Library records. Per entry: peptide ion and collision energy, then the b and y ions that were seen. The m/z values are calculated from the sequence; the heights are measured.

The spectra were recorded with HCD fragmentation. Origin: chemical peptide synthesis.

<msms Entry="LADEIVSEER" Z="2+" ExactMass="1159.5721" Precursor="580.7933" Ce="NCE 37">
<moz>175.119 185.128 300.155 304.162 429.198 433.204 520.236 542.282 619.305 728.383 732.389 861.431 976.458 1047.495</moz>
<rel>330 330 330 400 200 80 550 10 1000 60 540 360 730 330</rel>
<assignment>"y1+" "b2+" "b3+" "y2+" "b4+" "y3+" "y4+" "b5+" "y5+" "b7+" "y6+" "y7+" "y8+" "y9+"</assignment>
</msms>

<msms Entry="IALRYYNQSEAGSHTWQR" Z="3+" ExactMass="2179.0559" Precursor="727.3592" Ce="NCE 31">
<moz>175.119 185.128 245.132 303.178 364.185 436.212 447.745 454.314 471.731 489.257 511.775 536.252 555.291 579.768 590.305 727.363 780.440 795.887 814.395 846.410 871.417 894.483 942.454 998.475 1022.542 1033.993 1071.497 1109.574 1158.529 1238.616 1453.707</moz>
<rel>50 50 10 30 60 50 30 20 80 80 40 20 30 20 110 1000 50 10 50 20 170 90 160 20 40 30 70 30 60 50 20</rel>
<assignment>"y1+" "b2+" "y3++" "y2+" "y5++" "y7++" "b7++" "b4+" "y8++" "y3+" "b8++" "y9++" "b9++" "y10++" "y4+" "y5+" "b6+" "b14++" "y6+" "b15++" "y7+" "b7+" "y8+" "y16++" "b8+" "y17++" "y9+" "b9+" "y10+" "b10+" "b13+"</assignment>
</msms>

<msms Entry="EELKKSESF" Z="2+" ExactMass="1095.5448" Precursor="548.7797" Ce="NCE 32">
<moz>166.086 253.118 259.092 363.195 372.177 419.737 422.724 466.240 469.193 484.258 500.271 597.288 628.366 715.398 725.383 838.467 844.441 931.473 967.509</moz>
<rel>1000 880 610 60 40 480 40 430 50 130 30 620 90 70 670 610 150 170 40</rel>
<assignment>"y1+" "y2+" "b2+" "y6++" "b3+" "y7++" "b7++" "b8++" "y4+" "y8++" "b4+" "y5+" "b5+" "b6+" "y6+" "y7+" "b7+" "b8+" "y8+"</assignment>
</msms>